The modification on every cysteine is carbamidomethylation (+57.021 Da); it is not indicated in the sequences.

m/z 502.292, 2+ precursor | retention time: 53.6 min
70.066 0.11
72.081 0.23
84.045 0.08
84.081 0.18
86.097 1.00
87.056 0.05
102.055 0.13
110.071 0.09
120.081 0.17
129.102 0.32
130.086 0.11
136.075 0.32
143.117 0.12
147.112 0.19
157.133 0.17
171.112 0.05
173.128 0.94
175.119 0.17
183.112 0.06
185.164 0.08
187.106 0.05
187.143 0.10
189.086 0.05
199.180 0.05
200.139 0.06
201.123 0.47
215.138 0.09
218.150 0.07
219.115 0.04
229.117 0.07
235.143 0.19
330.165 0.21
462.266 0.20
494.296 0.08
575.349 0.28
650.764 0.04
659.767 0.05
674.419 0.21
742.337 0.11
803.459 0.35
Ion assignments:
  175.119 y1
  462.266 y4
  575.349 y5
  674.419 y6
  803.459 y7
  201.123 b2
  330.165 b3
  183.112 b2-H2O
  173.128 a2
  229.117 internal EV
  72.081 imm(V)
  84.045 imm(E-H2O)
  86.097 imm(L/I)
  102.055 imm(E)
Peptide matches:
1. SIEVISSLR [high, 99%]
Molecular formula: C43H78N12O15 | Calculated monoisotopic mass: 1002.5710 Da | Intensity explained: 60% | Cleavages seen: 5 of 8 | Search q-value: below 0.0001 | Species: Nasonia vitripennis | Order not shown by the fragments: S1-I2, S6-L8

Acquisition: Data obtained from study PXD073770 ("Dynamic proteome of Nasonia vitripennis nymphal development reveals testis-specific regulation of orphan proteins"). The sample is from Nasonia vitripennis. The protease used was trypsin. The instrument was Q Exactive HF.